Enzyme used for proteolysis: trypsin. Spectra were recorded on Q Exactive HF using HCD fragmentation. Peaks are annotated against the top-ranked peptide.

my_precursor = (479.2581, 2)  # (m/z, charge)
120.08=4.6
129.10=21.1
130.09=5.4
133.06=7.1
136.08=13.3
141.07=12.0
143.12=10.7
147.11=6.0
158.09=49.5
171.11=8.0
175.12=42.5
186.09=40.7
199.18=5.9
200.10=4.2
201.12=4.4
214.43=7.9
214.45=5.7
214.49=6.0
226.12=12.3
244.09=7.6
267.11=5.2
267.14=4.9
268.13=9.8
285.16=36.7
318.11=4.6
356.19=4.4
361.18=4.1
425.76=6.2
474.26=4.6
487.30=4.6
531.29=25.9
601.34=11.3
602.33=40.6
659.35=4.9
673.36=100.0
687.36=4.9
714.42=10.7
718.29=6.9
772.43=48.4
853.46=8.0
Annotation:
ion	m/z
AV-CO internal	143.12
a2	158.09
AV internal	171.11
y1	175.12
b2	186.09
AAG internal	200.10
b3-H2O	267.14
b3-NH3	268.13
b3	285.16
b4	356.19
y3	361.18
y4	474.26
y5	531.29
y6	602.33
y7	673.36
y8	772.43
Proposed peptide: NAVAAGLADR
Probability: 0.99
PTMs: none; Bonds covered: 7 of 9; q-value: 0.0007; Order not shown by the fragments: N1-A2, A8-D9